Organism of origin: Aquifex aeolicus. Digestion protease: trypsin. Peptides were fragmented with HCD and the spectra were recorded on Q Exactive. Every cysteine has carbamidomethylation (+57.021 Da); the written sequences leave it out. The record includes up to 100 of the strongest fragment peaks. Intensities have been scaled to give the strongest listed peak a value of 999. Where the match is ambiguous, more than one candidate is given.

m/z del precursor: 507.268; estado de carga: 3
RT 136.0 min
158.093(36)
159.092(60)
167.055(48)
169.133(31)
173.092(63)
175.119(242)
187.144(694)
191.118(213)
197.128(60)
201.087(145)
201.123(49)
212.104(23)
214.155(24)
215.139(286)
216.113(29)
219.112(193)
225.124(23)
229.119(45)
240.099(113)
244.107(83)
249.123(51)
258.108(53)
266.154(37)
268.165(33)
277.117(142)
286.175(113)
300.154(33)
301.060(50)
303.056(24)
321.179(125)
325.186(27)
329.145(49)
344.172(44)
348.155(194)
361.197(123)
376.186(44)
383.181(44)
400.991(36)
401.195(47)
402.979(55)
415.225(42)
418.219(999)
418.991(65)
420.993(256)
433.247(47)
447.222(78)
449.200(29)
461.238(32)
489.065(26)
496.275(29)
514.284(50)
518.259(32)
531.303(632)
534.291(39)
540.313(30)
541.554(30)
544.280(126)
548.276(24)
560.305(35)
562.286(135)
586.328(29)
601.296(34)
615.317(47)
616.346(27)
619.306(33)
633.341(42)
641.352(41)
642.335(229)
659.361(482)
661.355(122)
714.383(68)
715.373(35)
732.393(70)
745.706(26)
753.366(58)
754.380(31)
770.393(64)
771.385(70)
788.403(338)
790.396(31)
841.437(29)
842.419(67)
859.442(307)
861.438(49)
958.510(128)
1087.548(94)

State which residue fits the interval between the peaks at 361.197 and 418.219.
The distance between the peaks is 57.022, which fits the residue mass of glycine (G), 57.021.

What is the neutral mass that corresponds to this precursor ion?
1518.782 Da, which is the difference m/z − 1.00728 multiplied by 3.

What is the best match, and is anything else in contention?
TLAFEVAEQLGWR (99%)

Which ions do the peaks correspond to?
418.219 [y3], 187.144 [a2], 531.303 [y4], 659.361 [y5], 788.403 [y6], 859.442 [y7], 215.139 [b2], 175.119 [y1], 642.335 [y5-NH3], 191.118 [int AF-CO], 348.155 [int AFE], 219.112 [int AF], 201.087 [int AE], 277.117 [int FE], 562.286 [b5], 958.510 [y8], 544.280 [y9^2], 361.197 [y2], 661.355 [b6], 240.099 [int EQ-H2O], 286.175 [b3], 1087.548 [y9], 244.107 [int GW], 447.222 [int AFEV], 732.393 [b7], 771.385 [y6-NH3], 714.383 [b7-H2O], 842.419 [y7-NH3], 770.393 [y6-H2O], 173.092 [int AE-CO], 159.092 [immonium W], 197.128 [b2-H2O], 258.108 [int EQ], 249.123 [int FE-CO], 201.123 [int EV-CO], 329.145 [int AEQ], 861.438 [b8], 401.195 [y3-NH3], 433.247 [b4], 229.119 [int EV], 344.172 [y2-NH3], 376.186 [int FEV], 534.291 [a5], 266.154 [y4^2], 158.093 [y1-NH3], 268.165 [b3-H2O], 300.154 [int EVA], 461.238 [int LAFE], 841.437 [y7-H2O], 216.113 [int GW-CO]

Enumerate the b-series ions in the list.
b2, b3, b4, b5, b6, b7 and b8.

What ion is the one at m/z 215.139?
The peak at m/z 215.139 is b2: the first 2 residues (TL), charge 1+.

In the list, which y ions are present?
y1, y2, y3, y4, y5, y6, y7, y8 and y9.

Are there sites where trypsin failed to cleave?
None.